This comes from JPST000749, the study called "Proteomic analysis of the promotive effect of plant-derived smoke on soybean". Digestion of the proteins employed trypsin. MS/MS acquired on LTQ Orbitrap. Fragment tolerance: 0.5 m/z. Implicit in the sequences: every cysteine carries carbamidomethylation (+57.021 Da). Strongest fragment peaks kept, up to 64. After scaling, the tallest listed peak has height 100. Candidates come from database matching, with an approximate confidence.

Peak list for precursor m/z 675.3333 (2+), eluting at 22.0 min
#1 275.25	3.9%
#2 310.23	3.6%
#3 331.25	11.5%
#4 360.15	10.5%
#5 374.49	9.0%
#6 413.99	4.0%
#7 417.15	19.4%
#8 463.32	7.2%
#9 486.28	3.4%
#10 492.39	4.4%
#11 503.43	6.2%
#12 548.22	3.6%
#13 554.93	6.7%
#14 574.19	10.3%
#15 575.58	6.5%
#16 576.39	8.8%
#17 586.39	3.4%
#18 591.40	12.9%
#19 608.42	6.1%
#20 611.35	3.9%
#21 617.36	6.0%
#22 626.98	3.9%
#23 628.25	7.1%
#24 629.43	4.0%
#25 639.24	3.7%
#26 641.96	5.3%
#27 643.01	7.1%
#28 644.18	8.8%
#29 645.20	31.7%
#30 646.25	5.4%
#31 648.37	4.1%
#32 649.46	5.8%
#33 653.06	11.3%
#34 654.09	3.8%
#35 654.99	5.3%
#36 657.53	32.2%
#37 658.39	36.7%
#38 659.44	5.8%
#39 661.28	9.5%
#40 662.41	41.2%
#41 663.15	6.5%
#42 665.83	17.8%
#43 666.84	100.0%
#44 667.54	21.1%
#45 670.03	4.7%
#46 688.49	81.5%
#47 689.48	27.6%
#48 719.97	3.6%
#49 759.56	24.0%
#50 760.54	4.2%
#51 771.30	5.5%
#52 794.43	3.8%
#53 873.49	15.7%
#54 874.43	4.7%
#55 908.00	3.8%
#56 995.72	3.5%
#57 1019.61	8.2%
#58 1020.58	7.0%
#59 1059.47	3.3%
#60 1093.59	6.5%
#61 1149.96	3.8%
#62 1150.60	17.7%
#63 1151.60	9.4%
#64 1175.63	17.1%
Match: AQGGYNAPPYGVR (99%)
PTMs: none | Precursor mass error: -0.3 ppm | Intensity explained: 36% | Bonds covered: 7 of 12 | Observed mass: 1348.652 Da
Ion assignments: 688.49: y6+ | 662.41: b7+ | 689.48: y6+ isotope | 759.56: y7+ | 1150.60: y11+ | 1175.63: b12+ | 873.49: y8+ | 591.40: y5+ or b6+ | 331.25: y3+ | 1151.60: y11+ isotope | 1019.61: b10+ | 1093.59: y10+ | 874.43: y8+ isotope | 760.54: y7+ isotope | 1059.47: b11-NH3+